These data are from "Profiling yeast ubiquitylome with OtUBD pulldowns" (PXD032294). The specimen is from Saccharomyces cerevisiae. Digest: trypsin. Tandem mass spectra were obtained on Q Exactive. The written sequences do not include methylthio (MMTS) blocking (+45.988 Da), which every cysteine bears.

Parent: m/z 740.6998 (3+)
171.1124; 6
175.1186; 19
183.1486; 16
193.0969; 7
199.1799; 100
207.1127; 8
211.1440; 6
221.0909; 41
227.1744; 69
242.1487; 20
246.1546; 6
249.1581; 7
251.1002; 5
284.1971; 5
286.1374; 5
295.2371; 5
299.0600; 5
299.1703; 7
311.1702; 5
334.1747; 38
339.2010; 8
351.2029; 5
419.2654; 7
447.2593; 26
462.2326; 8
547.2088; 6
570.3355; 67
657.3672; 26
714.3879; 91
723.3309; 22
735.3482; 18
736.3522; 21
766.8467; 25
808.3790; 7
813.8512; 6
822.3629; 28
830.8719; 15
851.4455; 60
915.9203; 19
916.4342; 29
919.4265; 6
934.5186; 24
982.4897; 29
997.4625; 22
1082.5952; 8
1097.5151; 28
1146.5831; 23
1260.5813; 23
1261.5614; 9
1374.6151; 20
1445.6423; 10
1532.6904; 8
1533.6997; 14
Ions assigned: 171.1124 -> internal-GL; 175.1186 -> y1+; 193.0969 -> internal-YG-CO; 199.1799 -> a2+; 221.0909 -> internal-YG; 227.1744 -> b2+; 242.1487 -> internal-LQ; 246.1546 -> y2+; 299.1703 -> internal-GLQ; 334.1747 -> internal-LYG; 419.2654 -> a4+; 447.2593 -> b4+; 462.2326 -> internal-YGLQ; 570.3355 -> y6+; 657.3672 -> y7+; 714.3879 -> y8+; 723.3309 -> y14++; 766.8467 -> y15++; 822.3629 -> y16-NH3++; 830.8719 -> y16++; 851.4455 -> y9+; 915.9203 -> y18++; 982.4897 -> y10+; 997.4625 -> y19++; 1097.5151 -> y11+; 1260.5813 -> y12+; 1374.6151 -> y13+; 1445.6423 -> y14+; 1532.6904 -> y15+; 1533.6997 -> y15+ 13C
Potential peptides: {"ILYGLQSANYDMHGSPGGLAR": "very high"}
Molecular formula: C97H150N28O30S
Theoretical neutral mass: 2219.0793 Da
Explained intensity: 79%
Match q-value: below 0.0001
Species: Saccharomyces cerevisiae